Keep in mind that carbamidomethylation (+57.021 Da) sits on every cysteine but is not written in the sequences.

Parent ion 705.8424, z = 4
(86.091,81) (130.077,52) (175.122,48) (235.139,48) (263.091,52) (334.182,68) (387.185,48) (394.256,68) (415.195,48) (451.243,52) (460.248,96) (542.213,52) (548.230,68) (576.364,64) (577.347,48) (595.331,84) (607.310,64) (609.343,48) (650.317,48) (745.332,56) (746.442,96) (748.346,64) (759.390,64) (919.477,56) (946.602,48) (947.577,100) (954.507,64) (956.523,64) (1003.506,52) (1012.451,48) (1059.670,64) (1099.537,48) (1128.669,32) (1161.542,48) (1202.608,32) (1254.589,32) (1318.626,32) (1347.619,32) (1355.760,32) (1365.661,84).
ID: DNIRQEPYTLPQGFTWDALDLGDR (60%); or none of these (40%)
Fragment assignments:
ion	m/z
y1	175.122
y4	460.248
b13-NH3++	748.346
y7	759.390
b9-H2O	1099.537
y10	1161.542
y12-H2O	1347.619
y12	1365.661

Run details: The biological material was derived from Homo sapiens. The peptides result from digestion with trypsin. Note that the instrument was TripleTOF 5600.